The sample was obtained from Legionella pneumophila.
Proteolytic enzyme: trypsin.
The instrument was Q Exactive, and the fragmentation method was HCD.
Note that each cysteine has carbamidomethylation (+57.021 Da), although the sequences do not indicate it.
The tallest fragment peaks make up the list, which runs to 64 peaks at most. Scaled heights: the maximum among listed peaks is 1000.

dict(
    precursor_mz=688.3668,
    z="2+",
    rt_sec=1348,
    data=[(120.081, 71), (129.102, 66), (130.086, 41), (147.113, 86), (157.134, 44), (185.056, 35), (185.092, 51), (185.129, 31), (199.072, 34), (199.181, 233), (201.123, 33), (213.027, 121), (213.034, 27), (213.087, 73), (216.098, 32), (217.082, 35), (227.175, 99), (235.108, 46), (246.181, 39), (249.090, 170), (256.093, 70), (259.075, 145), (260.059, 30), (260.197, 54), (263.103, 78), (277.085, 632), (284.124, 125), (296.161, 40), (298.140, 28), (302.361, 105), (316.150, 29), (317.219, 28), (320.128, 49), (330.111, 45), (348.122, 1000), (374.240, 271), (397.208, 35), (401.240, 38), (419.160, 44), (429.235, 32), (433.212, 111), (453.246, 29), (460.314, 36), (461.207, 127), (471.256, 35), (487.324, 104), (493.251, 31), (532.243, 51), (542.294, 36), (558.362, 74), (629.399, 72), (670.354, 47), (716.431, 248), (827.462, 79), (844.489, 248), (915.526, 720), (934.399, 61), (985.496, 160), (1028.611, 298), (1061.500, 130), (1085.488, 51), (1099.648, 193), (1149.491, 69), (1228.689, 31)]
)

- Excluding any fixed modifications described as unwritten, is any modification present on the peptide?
  Yes. Modification entry: oxidation on M1.

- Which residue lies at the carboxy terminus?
  K, that is, lysine.

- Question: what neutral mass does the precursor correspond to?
  In daltons, 1374.719, from (m/z − 1.00728) × 2.

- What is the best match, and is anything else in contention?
  M[+15.9949]EAIAQSAAIGAVK (high)

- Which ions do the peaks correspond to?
  y1 +K: 147.113
y2 +V: 246.181
y3 +A: 317.219
y4 +G: 374.240
y5 +I: 487.324
y6 +A: 558.362
y7 +A: 629.399
y8 +S: 716.431
y9 +Q: 844.489
y10 +A: 915.526
y11 +I: 1028.611
y12 +A: 1099.648
y13 +E: 1228.689
b2 +M[+15.9949]E: 277.085
b3 +A: 348.122
b4 +I: 461.207
b5 +A: 532.243
y1-H2O: 129.102
y1-NH3: 130.086
y9-NH3: 827.462
b2-CH4SO: 213.087
b2-H2O: 259.075
b3-CH4SO: 284.124
b3-H2O: 330.111
b4-CH4SO: 397.208
a2: 249.090
a3: 320.128
a4: 433.212
AI-CO internal: 157.134
AI internal: 185.129
QS internal: 216.098

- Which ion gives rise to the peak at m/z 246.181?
  m/z 246.181 is identified as y2, representing the last 2 residues (VK), charge 1+.

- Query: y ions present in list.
  y1, y2, y3, y4, y5, y6, y7, y8, y9, y10, y11, y12 and y13.